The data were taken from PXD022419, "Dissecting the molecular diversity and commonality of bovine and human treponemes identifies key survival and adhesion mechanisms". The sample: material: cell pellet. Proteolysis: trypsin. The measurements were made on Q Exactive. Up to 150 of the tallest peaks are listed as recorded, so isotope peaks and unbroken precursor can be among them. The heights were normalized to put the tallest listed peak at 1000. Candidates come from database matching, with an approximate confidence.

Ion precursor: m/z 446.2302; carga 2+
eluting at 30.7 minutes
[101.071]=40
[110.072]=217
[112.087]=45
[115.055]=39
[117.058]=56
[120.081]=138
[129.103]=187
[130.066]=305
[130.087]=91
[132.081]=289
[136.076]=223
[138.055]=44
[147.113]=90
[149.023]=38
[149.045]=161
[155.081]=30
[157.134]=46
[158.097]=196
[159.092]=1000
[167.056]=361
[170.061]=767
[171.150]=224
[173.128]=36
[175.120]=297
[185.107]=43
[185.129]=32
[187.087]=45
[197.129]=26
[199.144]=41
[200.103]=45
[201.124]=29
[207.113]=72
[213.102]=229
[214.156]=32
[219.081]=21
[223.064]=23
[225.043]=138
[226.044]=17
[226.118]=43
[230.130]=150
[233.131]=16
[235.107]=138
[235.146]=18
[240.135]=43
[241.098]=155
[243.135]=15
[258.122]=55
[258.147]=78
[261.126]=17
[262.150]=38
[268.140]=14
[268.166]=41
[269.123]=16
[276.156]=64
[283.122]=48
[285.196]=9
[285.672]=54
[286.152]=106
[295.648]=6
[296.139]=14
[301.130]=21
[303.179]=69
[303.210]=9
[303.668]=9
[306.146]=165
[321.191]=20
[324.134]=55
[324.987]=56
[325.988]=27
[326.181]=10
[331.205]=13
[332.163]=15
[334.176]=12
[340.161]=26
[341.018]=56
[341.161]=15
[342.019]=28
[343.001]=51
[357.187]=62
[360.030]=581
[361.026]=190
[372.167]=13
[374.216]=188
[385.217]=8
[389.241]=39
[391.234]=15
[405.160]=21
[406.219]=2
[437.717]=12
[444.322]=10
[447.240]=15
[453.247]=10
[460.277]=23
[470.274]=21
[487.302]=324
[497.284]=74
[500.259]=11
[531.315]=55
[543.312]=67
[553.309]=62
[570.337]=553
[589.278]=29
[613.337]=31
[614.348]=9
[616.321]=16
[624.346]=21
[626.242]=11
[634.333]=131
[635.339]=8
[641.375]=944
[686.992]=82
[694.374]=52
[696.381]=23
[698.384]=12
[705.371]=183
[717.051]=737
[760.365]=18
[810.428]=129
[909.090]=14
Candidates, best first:
1. WAM(ox)LAQR (near certain, 99%)
Elemental formula: C39H62N12O10S
Monoisotopic mass: 890.4433 Da
Cleavages seen: 6 of 6
Protein: Trigger factor (tig, A0AA87TGH7)
Measured neutral mass: 890.446 Da
Residues the ladder does not order: none
Marked peaks:
159.092 → W immonium
641.375 → y6-CH4SO
570.337 → y5-CH4SO
487.302 → y4
175.120 → y1
374.216 → y3
705.371 → y6
230.130 → a2
634.333 → y5
286.152 → y2-NH3
303.179 → y2
357.187 → y3-NH3
258.122 → b2
112.087 → R-NH3 immonium
101.071 → Q immonium
589.278 → b5
405.160 → b3
470.274 → y4-NH3
332.163 → internal-AM(ox)L
341.161 → b3-CH4SO
437.717 → precursor-NH3++
635.339 → y5 M+1
Likely interfering peptide: VVYAAIEK [z=2] - y1 147.113, b2 199.144, y2 276.156, y3 389.241, y4 460.277, y5 531.315, y6 694.374